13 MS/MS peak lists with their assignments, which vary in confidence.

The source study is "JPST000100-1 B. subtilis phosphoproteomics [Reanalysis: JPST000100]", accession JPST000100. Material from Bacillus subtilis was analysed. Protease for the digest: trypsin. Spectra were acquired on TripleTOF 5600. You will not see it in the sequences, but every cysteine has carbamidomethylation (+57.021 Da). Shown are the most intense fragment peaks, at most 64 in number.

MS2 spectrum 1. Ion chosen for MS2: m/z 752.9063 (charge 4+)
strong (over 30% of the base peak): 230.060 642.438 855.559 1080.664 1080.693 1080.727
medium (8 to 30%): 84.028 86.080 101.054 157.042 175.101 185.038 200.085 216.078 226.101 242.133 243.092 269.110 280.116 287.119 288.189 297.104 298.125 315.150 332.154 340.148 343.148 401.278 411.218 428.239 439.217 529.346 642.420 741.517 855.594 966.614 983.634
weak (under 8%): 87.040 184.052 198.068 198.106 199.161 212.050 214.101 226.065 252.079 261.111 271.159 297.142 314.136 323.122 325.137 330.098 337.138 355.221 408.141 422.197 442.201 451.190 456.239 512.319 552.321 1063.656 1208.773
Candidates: {"NN[Deamidated]ILSQASQAM[Oxidation]LAQANQQPQNVLQLLR": "30%", "N[Deamidated]NILSQASQAM[Oxidation]LAQANQQPQNVLQLLR": "20%"}
Positional isomers that this scan does not fully resolve.
Ion assignments for the leading candidate: [(529.35, "y4"), (642.44, "y5"), (1080.66, "y9"), (456.24, "b4"), (512.32, "y4-NH3"), (439.22, "b4-NH3")]

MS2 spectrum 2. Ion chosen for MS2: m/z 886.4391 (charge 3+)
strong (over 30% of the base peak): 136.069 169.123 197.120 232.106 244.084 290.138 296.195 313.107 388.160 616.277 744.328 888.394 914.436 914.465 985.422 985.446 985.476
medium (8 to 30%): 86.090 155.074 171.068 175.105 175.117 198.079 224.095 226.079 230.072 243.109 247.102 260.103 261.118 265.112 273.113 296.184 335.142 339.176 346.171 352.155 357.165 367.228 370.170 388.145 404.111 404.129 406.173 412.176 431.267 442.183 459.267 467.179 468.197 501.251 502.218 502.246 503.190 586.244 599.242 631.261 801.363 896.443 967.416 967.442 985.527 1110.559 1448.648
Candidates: {"N[Deamidated]QCVQLGIPVVYTAQPGSQNPDDR": "80%", "NQ[Deamidated]CVQLGIPVVYTAQPGSQNPDDR": "10%"}
Positional isomers that this scan does not fully resolve.
Ion assignments for the leading candidate: [(175.12, "y1"), (502.22, "y4"), (616.28, "y5"), (888.39, "y8"), (985.42, "y9"), (1448.65, "y13"), (404.13, "b3"), (503.19, "b4"), (631.26, "b5"), (744.33, "b6"), (801.36, "b7"), (914.44, "b8"), (1110.56, "b10"), (388.15, "y3-NH3"), (599.24, "y5-NH3"), (967.42, "y9-H2O"), (226.08, "b2-H2O"), (896.44, "b8-H2O"), (296.20, "int. PVV"), (370.17, "int. QPGS"), (501.25, "int. CVQL")]

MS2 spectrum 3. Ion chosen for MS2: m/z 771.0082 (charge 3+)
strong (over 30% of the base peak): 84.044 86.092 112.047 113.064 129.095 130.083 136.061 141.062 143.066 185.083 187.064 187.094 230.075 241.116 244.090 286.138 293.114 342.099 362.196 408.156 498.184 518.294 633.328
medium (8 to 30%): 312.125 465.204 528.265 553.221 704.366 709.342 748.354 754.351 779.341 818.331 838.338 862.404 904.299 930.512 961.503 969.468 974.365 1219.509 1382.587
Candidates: {"ADDNVVDAEYEEVNDDQN[Deamidated]KK": "45%", "ADDNVVDAEYEEVNDDQ[Deamidated]NKK": "20%"}
Positional isomers that this scan does not fully resolve.
Ion assignments for the leading candidate: [(518.29, "y4"), (633.33, "y5"), (748.35, "y6"), (862.40, "y7"), (1382.59, "y11"), (498.18, "b5-NH3"), (84.04, "immonium E-H2O")]

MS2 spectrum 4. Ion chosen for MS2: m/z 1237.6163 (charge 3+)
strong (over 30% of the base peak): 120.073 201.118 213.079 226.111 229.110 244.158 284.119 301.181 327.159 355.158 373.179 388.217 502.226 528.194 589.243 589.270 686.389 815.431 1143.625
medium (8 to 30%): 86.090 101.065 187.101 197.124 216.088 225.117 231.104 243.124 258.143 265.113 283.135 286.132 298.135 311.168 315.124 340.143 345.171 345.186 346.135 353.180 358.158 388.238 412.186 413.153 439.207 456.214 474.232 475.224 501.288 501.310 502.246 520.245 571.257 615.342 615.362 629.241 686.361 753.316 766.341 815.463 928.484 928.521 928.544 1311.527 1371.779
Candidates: {"SN[Deamidated]GLFYTPDAEDPQFTDVVEIDLSQIEANLSGPK": "85%"}
Elemental formula: C164H248N38O60
Ion assignments: [(301.18, "y3"), (388.22, "y4"), (501.31, "y5"), (615.34, "y6"), (686.39, "y7"), (815.43, "y8"), (928.52, "y9"), (1143.63, "y11"), (686.36, "y13²⁺"), (373.18, "b4"), (520.25, "b5"), (1311.53, "b12"), (355.16, "b4-H2O"), (502.23, "b5-H2O"), (766.34, "b7-H2O"), (528.19, "int. PDAED")]

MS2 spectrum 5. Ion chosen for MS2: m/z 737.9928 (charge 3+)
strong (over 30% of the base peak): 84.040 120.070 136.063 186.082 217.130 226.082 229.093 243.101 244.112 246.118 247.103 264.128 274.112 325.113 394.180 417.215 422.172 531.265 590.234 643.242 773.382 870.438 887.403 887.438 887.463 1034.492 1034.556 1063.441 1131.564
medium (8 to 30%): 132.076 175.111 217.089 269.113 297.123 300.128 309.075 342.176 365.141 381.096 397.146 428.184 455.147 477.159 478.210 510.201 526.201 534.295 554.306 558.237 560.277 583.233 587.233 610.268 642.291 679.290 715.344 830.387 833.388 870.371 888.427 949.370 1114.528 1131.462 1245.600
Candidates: {"QYFGGGQNDNPFGGNQNNQR": "90%"}
Elemental formula: C92H130N32O33
Ion assignments: [(417.22, "y3"), (531.27, "y4"), (830.39, "y7"), (887.40, "y8"), (1034.49, "y9"), (610.27, "b6"), (642.29, "y5-NH3"), (870.37, "y8-NH3"), (422.17, "b3-NH3"), (478.21, "b4-H2O"), (949.37, "b9-H2O"), (1063.44, "b10-H2O"), (229.09, "int. GGN")]

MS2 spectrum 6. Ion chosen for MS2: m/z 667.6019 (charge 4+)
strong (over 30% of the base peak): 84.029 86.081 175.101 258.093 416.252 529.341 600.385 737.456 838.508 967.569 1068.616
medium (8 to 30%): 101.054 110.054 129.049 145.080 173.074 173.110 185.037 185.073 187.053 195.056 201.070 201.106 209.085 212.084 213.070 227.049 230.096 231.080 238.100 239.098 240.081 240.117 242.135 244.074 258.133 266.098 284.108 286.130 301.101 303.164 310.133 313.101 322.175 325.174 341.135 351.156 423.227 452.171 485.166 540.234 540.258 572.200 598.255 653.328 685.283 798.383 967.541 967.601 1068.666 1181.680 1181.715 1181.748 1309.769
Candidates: {"N[Deamidated]SQDGISLIQTAEGALTETHAILQR": "40%", "NSQDGISLIQTAEGALTETHAILQR selected as M+1": "5%"}
Deamidation and a 13C precursor both add about 1 Da.
Ion assignments for the leading candidate: [(529.34, "y4"), (600.39, "y5"), (737.46, "y6"), (838.51, "y7"), (967.54, "y8"), (1181.68, "y10"), (485.17, "b5-H2O"), (598.26, "b6-H2O"), (685.28, "b7-H2O"), (798.38, "b8-H2O")]

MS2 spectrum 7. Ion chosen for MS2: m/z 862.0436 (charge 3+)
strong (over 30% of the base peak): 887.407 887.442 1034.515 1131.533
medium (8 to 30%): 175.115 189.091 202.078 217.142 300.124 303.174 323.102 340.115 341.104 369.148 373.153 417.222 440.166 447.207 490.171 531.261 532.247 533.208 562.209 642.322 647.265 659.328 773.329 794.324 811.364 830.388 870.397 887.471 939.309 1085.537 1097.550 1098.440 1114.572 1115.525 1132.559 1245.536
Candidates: {"NSGGGQYFGGGQNDNPFGGNQNNQR": "90%"}
Elemental formula: C105H150N38O40
Ion assignments: [(303.17, "y2"), (417.22, "y3"), (531.26, "y4"), (659.33, "y5"), (830.39, "y7"), (887.41, "y8"), (1131.53, "y10"), (202.08, "b2"), (373.15, "b5"), (870.40, "y8-NH3"), (794.32, "b8-NH3")]

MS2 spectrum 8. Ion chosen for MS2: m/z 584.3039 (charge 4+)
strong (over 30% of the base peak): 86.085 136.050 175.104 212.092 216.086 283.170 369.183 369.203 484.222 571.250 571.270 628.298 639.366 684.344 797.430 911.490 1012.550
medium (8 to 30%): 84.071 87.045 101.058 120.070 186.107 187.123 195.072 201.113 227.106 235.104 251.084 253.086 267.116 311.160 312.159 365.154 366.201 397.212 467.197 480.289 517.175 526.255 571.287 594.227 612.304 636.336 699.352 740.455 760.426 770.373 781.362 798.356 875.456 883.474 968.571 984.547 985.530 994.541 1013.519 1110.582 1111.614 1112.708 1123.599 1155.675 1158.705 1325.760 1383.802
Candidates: {"NNENRVALTPGGVSQLISN[Deamidated]GHR": "85%"}
Elemental formula: C96H160N34O34
Ion assignments: [(369.20, "y3"), (484.22, "y4"), (571.25, "y5"), (684.34, "y6"), (797.43, "y7"), (1110.58, "y21²⁺"), (612.30, "b12²⁺"), (467.20, "y4-NH3"), (781.36, "b7-NH3")]

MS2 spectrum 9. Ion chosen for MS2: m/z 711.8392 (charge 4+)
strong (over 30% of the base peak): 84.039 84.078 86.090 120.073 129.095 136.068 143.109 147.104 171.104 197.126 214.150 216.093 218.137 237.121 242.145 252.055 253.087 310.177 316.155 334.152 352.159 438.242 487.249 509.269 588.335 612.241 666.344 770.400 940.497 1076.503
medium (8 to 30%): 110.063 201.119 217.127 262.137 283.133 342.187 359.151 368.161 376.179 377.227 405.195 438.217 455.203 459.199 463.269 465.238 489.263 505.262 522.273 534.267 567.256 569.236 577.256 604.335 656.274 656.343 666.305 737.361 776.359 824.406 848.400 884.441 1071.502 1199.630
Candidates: {"AVAITYTGDGGASQGDFYEGINFAGAYK selected as M+1": "55%"}
Ion assignments: [(310.18, "y2"), (438.24, "y4"), (509.27, "y5"), (656.34, "y6"), (940.50, "y9"), (776.36, "y14²⁺")]

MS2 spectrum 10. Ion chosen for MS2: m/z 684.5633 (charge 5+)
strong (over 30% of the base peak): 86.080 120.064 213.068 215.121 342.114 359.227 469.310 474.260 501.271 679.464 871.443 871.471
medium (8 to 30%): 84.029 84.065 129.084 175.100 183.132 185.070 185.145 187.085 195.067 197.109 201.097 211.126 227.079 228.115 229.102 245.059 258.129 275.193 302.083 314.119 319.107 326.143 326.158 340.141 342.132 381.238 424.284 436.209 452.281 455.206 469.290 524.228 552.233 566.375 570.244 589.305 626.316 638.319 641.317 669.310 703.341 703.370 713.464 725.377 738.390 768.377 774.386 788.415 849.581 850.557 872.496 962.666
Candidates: {"KLNIPIIGIVDTN[Deamidated]CDPDEIDVVIPANDDAIR": "50%", "KLNIPIIGIVDTNCDPDEIDVVIPANDDAIR selected as M+1": "40%"}
Deamidation and a 13C precursor both add about 1 Da.
Ion assignments for the leading candidate: [(474.26, "y4"), (589.31, "y5"), (703.34, "y6"), (774.39, "y7"), (871.44, "y8"), (469.31, "b4"), (566.38, "b5"), (679.46, "b6"), (849.58, "b8"), (962.67, "b9"), (452.28, "b4-NH3"), (342.13, "int. PDE")]

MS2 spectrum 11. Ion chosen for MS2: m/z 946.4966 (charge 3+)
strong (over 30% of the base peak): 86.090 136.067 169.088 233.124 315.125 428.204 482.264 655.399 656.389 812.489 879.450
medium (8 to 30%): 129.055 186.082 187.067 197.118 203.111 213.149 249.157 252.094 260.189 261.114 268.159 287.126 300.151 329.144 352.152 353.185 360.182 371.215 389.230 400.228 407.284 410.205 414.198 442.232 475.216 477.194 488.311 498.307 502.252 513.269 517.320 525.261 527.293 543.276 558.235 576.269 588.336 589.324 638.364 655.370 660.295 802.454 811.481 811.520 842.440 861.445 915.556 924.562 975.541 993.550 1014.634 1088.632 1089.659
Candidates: {"AGGEIVVTDPYVAASDGSMVITIAQELK selected as M+3": "60%"}
Ion assignments: [(588.34, "y5"), (802.45, "y7"), (915.56, "y8"), (1014.63, "y9"), (315.13, "b4"), (842.44, "b9"), (410.21, "b5-H2O")]

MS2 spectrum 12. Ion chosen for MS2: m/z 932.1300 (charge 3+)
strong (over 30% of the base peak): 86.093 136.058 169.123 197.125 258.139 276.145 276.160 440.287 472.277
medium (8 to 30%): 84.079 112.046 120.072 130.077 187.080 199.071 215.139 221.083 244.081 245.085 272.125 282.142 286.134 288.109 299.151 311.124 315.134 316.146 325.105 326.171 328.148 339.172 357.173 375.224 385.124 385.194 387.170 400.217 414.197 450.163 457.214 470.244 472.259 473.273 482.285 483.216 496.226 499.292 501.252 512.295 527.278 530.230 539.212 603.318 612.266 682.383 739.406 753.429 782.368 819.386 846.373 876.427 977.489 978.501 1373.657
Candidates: {"VAADGIIESGSTSLDESALTGESMPVEK selected as M+1": "90%"}
Elemental formula: C116H193N29O48S
Ion assignments: [(276.16, "y2"), (375.22, "y3"), (472.28, "y4"), (603.32, "y5"), (819.39, "y7"), (876.43, "y8"), (357.17, "b4"), (414.20, "b5"), (527.28, "b6"), (339.17, "b4-H2O"), (326.17, "int. PVE"), (457.21, "int. MPVE")]

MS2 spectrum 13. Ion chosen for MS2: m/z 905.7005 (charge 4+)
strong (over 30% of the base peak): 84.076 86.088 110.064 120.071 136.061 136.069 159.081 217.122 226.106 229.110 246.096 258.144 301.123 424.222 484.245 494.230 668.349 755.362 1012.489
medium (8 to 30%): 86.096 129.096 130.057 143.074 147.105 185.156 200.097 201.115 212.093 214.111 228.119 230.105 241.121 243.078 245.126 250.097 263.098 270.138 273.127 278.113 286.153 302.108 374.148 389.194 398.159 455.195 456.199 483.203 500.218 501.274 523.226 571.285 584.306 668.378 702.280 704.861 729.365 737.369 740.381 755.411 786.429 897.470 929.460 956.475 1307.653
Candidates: {"QAHYIADRLQAGTVWVNCYNVFDAASPFGGYK selected as M+1": "40%", "QAHYIADRLQAGTVWVNCYN[Deamidated]VFDAASPFGGYK": "10%", "QAHYIADRLQAGTVWVN[Deamidated]CYNVFDAASPFGGYK": "5%"}
Deamidation and a 13C precursor both add about 1 Da.
Ion assignments for the leading candidate: [(424.22, "y4"), (571.29, "y5"), (668.35, "y6"), (755.36, "y7"), (1012.49, "y10"), (500.22, "b4"), (737.37, "y7-H2O"), (483.20, "b4-NH3"), (1307.65, "b12-NH3"), (704.86, "b13-NH3²⁺"), (258.14, "int. GTV"), (278.11, "int. GGY"), (374.15, "int. VNC"), (86.10, "immonium L/I")]